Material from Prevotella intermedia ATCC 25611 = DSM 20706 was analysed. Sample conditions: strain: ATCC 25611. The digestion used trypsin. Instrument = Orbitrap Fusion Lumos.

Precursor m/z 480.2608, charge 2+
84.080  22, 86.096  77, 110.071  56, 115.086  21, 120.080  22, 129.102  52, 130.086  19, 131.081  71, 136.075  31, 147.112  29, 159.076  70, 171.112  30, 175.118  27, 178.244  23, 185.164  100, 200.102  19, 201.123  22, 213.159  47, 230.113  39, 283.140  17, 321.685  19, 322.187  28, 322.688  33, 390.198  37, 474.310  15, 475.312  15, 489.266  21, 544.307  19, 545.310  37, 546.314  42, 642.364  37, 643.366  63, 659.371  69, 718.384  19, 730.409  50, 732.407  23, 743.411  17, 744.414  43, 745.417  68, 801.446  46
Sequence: SAAAGLVGGEK, probability 99%
Mods: none | Formula: C40H70N12O15 | Calculated monoisotopic mass: 958.5084 Da | Precursor mass error: -1.4 ppm | Intensity explained: 43% | Bond coverage: 6 of 10 | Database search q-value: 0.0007 | Neutral mass: 958.507 Da
Explained peaks:
147.112  y_1
390.198  y_4
489.266  y_5
659.371  y_7
730.409  y_8
801.446  y_9
159.076  b_2
230.113  b_3
129.102  y_1-H2O
130.086  y_1-NH3
283.140  b_4-H2O
131.081  a_2
200.102  AAG internal
84.080  immonium K-NH3
86.096  immonium L/I